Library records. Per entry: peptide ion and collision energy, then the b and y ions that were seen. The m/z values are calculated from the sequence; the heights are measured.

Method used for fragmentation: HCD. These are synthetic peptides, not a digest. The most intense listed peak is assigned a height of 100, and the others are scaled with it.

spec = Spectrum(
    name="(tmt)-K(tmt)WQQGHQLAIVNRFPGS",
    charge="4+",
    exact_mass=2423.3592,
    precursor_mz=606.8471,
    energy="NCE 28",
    peakList={
    1073.610: (12, "y10"),
    960.526: (33, "y9"),
    889.489: (27, "y8"),
    824.988: (6, "b10^2"),
    776.405: (42, "y7"),
    773.779: (3, "b16^3"),
    768.446: (15, "b9^2"),
    722.421: (12, "b14^3"),
    677.337: (21, "y6"),
    676.385: (12, "b7^2"),
    673.399: (6, "b13^3"),
    612.356: (52, "b6^2"),
    601.338: (6, "y11^2"),
    583.351: (6, "b11^3"),
    563.294: (6, "y5"),
    550.328: (21, "b10^3"),
    543.827: (6, "b5^2"),
    512.633: (91, "b9^3"),
    488.954: (79, "b8^3"),
    451.259: (100, "b7^3"),
    445.248: (3, "y8^2"),
    408.573: (6, "b6^3"),
    260.124: (9, "y3")
}
)

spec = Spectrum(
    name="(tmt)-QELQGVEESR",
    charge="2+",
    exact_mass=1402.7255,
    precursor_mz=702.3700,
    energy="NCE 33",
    peakList={
    1142.589: (7, "b8"),
    1046.511: (7, "y9"),
    1013.547: (8, "b7"),
    917.469: (9, "y8"),
    884.504: (9, "b6"),
    804.385: (4, "y7"),
    785.435: (9, "b5"),
    728.414: (12, "b4"),
    676.326: (9, "y6"),
    619.305: (1, "y5"),
    600.355: (14, "b3"),
    520.236: (4, "y4"),
    487.271: (31, "b2"),
    391.194: (25, "y3"),
    358.229: (32, "b1"),
    262.151: (100, "y2"),
    175.119: (25, "y1")
}
)

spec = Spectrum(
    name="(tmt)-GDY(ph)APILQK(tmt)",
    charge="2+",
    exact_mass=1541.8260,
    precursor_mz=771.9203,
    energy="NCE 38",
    peakList={
    1256.649: (6, "y8"),
    1167.565: (19, "b8"),
    1141.622: (12, "y7"),
    1039.506: (33, "b7"),
    926.422: (55, "b6"),
    898.592: (17, "y6"),
    827.555: (100, "y5"),
    813.338: (18, "b5"),
    730.502: (7, "y4"),
    716.285: (91, "b4"),
    645.248: (40, "b3"),
    617.418: (83, "y3"),
    504.334: (65, "y2"),
    402.219: (91, "b2"),
    376.276: (99, "y1"),
    287.192: (22, "b1")
}
)

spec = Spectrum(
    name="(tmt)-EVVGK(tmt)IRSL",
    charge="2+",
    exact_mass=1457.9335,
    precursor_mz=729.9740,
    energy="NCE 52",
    peakList={
    1100.735: (2, "y8"),
    1084.713: (1, "b6"),
    1001.667: (2, "y7"),
    902.598: (4, "y6"),
    614.371: (9, "b4"),
    557.350: (15, "b3"),
    488.319: (2, "y4"),
    458.281: (41, "b2"),
    375.235: (8, "y3"),
    359.213: (100, "b1"),
    219.134: (2, "y2"),
    132.102: (1, "y1")
}
)